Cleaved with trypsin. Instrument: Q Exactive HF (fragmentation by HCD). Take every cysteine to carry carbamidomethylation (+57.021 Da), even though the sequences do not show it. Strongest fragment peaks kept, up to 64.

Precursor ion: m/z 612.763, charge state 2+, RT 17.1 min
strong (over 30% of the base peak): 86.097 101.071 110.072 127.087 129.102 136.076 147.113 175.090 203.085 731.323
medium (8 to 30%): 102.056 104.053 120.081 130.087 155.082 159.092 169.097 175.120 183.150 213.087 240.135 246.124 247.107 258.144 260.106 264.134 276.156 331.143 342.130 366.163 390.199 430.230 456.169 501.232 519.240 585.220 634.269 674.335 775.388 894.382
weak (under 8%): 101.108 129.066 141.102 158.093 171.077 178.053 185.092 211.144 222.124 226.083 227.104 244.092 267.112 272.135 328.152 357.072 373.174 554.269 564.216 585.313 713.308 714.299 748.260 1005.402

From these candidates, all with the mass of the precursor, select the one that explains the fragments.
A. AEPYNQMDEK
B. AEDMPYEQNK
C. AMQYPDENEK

C, peptide AMQYPDENEK. Matching the b and y ions to the spectrum gives 2 for A, 1 for B and 10 for C.

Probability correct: 0.99
Labelled peaks:
- immonium Q, 101.071
- immonium K, 101.108
- immonium E, 102.056
- immonium M, 104.053
- y1-H2O, 129.102
- y1-NH3, 130.087
- immonium Y, 136.076
- y1, 147.113
- a2, 175.090
- b2, 203.085
- y2-H2O, 258.144
- y2, 276.156
- b3, 331.143
- internal PDE, 342.130
- y6^2+, 366.163
- y3-NH3, 373.174
- y3, 390.199
- internal PDEN, 456.169
- y4-H2O, 501.232
- y4, 519.240
- y5, 634.269
- y6-H2O, 713.308
- y6-NH3, 714.299
- y6, 731.323
- y7, 894.382